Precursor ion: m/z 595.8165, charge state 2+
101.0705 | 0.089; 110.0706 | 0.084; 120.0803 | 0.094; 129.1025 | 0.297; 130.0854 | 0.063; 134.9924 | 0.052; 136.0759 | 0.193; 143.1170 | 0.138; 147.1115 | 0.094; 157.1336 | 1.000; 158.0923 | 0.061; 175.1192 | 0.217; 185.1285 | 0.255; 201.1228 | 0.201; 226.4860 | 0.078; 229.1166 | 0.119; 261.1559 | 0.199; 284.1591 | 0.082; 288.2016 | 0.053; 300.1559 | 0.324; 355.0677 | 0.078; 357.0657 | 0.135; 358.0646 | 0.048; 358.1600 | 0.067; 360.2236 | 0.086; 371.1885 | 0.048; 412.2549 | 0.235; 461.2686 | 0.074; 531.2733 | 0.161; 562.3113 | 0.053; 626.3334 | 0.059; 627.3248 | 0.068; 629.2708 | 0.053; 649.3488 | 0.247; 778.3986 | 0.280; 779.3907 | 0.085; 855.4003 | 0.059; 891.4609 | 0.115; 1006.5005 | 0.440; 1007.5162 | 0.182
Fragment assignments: 147.1115: y1 +K, 261.1559: y2 +N, 360.2236: y3 +V, 461.2686: y4 +T, 562.3113: y5 +T, 649.3488: y6 +S, 778.3986: y7 +E, 891.4609: y8 +L, 1006.5005: y9 +D, 185.1285: b2 +AI, 300.1559: b3 +D, 129.1025: y1-H2O, 130.0854: y1-NH3, 157.1336: a2, 201.1228: TV internal, 229.1166: ID internal, 358.1600: DLE internal
First choice: AIDLESTTVNK
How sure: secure
PTMs: none
Mass error: -0.5 ppm
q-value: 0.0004
Source protein: Pre-mRNA-splicing factor 6 (PRP6, P19735)
Residues: 313-323
Organism: Saccharomyces cerevisiae
Neutral mass: 1189.618 Da

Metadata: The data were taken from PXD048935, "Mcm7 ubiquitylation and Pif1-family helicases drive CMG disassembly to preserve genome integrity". The sample originates from Saccharomyces cerevisiae. Experimental condition: strain: W303 background; material: cell extract immunoprecipitate; time: mid S-phase; extract: IgG immunoprecipitation, gel lane cut into 40 slices. Digestion of the proteins employed trypsin. The instrument used was Orbitrap Exploris 480.